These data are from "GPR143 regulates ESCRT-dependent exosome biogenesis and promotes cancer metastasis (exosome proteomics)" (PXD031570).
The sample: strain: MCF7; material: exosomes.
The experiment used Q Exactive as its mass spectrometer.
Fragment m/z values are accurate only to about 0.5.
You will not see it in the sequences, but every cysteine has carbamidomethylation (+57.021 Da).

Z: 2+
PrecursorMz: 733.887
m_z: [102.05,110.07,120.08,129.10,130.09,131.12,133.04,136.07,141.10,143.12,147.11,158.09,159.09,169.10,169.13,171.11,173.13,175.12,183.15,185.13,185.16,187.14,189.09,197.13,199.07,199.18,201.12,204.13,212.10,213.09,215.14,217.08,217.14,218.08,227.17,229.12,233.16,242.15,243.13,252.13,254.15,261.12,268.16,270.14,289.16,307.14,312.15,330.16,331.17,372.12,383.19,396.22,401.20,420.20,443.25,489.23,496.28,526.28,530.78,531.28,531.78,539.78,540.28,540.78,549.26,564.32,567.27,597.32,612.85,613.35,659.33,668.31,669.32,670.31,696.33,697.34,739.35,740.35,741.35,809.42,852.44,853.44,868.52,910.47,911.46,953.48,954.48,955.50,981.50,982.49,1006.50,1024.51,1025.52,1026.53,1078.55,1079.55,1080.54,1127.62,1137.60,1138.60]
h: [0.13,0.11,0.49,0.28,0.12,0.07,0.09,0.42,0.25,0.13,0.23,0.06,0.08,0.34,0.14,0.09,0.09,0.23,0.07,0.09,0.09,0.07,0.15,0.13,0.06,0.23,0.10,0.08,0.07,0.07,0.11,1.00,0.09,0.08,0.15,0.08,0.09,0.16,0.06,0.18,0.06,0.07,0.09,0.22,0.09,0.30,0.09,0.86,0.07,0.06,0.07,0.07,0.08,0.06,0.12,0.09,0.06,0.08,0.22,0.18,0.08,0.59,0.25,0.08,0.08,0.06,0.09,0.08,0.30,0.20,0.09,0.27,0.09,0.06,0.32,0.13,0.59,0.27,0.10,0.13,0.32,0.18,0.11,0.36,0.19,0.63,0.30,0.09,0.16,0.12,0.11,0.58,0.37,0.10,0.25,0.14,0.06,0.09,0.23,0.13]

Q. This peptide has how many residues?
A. Residue count: 13.

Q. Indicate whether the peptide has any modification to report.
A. Yes, report phosphorylation on Y9.

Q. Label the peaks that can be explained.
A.
330.16  b3
739.35  b7
1024.51  y9
1025.52  y9 iso1
910.47  y8-NH3
852.44  b8
612.85  y11^2
129.10  y1-H2O
740.35  b7 iso1
668.31  b6
540.28  b5
1078.55  b9-NH3
147.11  y1
1137.60  y10
911.46  y8-NH3 iso1
853.44  b8 iso1
1079.55  b9-NH3 iso1
1138.60  y10 iso1
443.25  b4
215.14  a2
201.12  y2-NH3
669.32  b6 iso1
312.15  b3-H2O
218.08  y2
372.12  y4
243.13  b2

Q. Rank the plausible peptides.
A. LESLPKALY(+79.97)PGAK
Chance of being right: 0.99

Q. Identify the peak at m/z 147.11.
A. What appears at m/z 147.11 is y1, namely the last residue (K), charge 1+.

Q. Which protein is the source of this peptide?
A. Uncharacterized protein C9orf50 (C9orf50, Q5SZB4), residues 321 to 333.